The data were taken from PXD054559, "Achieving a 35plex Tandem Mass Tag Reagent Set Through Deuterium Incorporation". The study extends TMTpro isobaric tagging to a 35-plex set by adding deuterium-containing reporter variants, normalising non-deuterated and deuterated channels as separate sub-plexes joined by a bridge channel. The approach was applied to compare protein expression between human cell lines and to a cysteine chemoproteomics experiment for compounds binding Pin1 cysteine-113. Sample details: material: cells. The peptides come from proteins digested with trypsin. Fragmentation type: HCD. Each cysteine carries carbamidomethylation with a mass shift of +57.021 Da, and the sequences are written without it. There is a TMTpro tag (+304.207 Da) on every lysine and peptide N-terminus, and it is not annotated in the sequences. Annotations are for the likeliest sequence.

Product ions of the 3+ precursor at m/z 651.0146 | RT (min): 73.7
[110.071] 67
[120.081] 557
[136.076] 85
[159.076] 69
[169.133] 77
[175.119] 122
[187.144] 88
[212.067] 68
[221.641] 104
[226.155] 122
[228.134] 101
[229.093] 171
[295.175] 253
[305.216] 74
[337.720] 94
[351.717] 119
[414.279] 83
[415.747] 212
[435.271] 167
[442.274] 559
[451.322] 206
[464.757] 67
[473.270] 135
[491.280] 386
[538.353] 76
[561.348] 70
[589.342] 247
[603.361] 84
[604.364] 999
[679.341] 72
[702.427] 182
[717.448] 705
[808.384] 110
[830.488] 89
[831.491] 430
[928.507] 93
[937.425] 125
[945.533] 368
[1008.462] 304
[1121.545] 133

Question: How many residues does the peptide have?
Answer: A total of 13 residues.

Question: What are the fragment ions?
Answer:
- y1 +R, 175.119
- y3 +FL, 435.271
- y5 +ED, 679.341
- y6 +E, 808.384
- y7 +E, 937.425
- y8 +A, 1008.462
- y9 +I, 1121.545
- b1 +H, 442.274
- b1^2, 221.641
- b2 +F, 589.342
- b2^2, 295.175
- b3 +L, 702.427
- b3^2, 351.717
- b4 +Q, 830.488
- b4^2, 415.747
- a1, 414.279
- a2, 561.348
- imm. H, 110.071
- imm. F, 120.081
- tag ion, 305.216

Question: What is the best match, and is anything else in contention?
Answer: HFLQIAEEEDFLR
P(correct): 99%

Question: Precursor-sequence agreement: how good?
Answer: The calculated m/z is 651.0130, so the error is +2.5 ppm.

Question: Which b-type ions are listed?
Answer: b1, b2, b3 and b4.

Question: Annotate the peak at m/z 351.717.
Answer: The ion b3^2 gives the peak at m/z 351.717; it corresponds to the first 3 residues (HFL), charge 2+.

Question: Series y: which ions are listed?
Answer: y1, y3, y5, y6, y7, y8 and y9.